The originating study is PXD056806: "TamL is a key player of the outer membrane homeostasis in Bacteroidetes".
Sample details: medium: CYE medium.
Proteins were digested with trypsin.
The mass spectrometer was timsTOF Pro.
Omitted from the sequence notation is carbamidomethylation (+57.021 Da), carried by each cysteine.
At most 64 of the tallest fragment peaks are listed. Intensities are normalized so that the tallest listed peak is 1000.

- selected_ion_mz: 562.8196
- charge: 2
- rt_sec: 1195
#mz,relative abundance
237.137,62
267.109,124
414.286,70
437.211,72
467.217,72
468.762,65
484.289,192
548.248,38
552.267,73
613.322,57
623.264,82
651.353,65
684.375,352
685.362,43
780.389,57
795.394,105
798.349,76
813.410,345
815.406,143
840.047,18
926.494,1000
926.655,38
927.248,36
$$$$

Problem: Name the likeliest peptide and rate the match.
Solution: VVIEAEHVTK (99%)

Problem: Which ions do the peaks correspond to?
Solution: 926.494 is y8+, 684.375 is y6+, 813.410 is y7+, 484.289 is y4+, 267.109 is internal EH, 795.394 is y7-H2O+, 437.211 is internal AEHV, 237.137 is internal HV, 613.322 is y5+

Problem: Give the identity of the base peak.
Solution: The peak at m/z 926.494 comes from y8+, that is, the last 8 residues (IEAEHVTK), charge 1+.